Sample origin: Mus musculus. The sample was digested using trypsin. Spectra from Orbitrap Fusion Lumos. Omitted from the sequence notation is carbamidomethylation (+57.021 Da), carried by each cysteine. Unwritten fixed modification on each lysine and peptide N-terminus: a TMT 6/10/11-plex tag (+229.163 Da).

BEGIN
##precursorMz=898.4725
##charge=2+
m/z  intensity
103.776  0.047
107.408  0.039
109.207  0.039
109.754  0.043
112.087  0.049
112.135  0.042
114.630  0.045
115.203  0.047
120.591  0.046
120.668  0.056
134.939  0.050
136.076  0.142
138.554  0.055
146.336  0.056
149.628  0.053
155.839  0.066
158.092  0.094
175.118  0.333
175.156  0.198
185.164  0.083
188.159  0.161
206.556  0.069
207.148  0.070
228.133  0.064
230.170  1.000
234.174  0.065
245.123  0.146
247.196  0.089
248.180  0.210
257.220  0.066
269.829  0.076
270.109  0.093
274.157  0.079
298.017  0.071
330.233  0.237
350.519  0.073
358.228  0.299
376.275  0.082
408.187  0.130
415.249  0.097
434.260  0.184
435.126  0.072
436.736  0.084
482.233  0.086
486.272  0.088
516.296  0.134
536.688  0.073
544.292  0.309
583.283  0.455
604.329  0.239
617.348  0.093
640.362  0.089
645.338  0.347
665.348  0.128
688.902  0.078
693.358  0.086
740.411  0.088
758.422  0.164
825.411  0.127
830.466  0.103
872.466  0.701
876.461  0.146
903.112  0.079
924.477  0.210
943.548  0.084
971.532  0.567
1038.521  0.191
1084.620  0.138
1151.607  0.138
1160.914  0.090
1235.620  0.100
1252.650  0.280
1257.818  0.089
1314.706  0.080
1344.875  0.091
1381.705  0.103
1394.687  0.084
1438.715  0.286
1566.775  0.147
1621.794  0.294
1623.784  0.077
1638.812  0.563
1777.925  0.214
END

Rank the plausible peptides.
QGETLNVLETGYSR
Match confidence: 0.99

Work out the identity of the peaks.
175.118 y1
482.233 y4
583.283 y5
825.411 y7
924.477 y8
1038.521 y9
1151.607 y10
1252.650 y11
1381.705 y12
1438.715 y13
358.228 b1
415.249 b2
544.292 b3
645.338 b4
758.422 b5
872.466 b6
971.532 b7
1084.620 b8
1314.706 b10
158.092 y1-NH3
245.123 y2-NH3
408.187 y3-NH3
1235.620 y11-NH3
740.411 b5-H2O
330.233 a1
516.296 a3
617.348 a4
228.133 internal LN
112.087 immonium R-NH3
136.076 immonium Y
230.170 whole tag

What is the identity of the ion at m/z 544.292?
The ion b3 gives the peak at m/z 544.292; it corresponds to the first 3 residues (QGE), charge 1+.